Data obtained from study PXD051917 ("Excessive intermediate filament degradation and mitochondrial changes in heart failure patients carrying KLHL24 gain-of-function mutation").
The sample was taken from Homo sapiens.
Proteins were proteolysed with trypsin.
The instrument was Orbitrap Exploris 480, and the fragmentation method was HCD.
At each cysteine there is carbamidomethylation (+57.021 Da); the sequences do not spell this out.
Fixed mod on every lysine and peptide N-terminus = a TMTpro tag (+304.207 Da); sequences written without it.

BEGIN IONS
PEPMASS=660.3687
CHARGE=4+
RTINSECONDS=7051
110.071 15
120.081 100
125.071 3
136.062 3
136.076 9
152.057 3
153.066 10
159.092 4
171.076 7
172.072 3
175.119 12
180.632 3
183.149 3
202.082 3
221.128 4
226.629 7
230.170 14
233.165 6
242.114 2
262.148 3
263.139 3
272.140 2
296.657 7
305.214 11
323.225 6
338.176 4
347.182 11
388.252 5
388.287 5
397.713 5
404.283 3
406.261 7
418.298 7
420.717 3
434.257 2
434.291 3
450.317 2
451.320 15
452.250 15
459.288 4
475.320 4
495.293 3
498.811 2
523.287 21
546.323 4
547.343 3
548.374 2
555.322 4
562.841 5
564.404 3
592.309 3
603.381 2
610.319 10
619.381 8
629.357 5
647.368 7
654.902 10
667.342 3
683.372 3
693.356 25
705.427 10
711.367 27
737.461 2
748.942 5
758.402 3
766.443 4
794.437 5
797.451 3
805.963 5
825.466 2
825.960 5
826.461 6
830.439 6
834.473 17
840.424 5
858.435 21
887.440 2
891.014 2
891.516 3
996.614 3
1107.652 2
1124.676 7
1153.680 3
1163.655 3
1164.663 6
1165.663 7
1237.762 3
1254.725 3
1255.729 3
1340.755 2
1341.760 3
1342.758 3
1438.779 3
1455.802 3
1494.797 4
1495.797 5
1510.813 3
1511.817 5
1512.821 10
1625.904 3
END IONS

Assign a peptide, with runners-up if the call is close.
M(+15.99)ASTFIGNSTAIQELFKR 90%; alternatively MSSTFIGNSTAIQELFKR 10%
Another sequence also explains some of the peaks.

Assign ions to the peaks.
120.081 (imm F), 172.072 (int(GN)), 175.119 (y1+), 202.082 (int(NS)), 305.214 (intact tag), 434.291 (y4++), 452.250 (b1+), 459.288 (b2-CH4SO+), 495.293 (a2+), 498.811 (y5++), 523.287 (b2+), 546.323 (b3-CH4SO+), 562.841 (y6++), 592.309 (b3-H2O+), 610.319 (b3+), 619.381 (y7++), 647.368 (b4-CH4SO+), 654.902 (y8++), 683.372 (a4+), 693.356 (b4-H2O+), 705.427 (y9++), 711.367 (b4+), 737.461 (y3-NH3+), 748.942 (y10++), 794.437 (b5-CH4SO+), 797.451 (y11-NH3++), 805.963 (y11++), 825.466 (y12-H2O++), 825.960 (y12-NH3++), 826.461 (y12-NH3++ M+1), 830.439 (a5+), 834.473 (y12++), 840.424 (b5-H2O+), 858.435 (b5+), 891.014 (y13++), 891.516 (y13++ M+1), 996.614 (y5+), 1107.652 (y6-NH3+), 1124.676 (y6+), 1237.762 (y7+)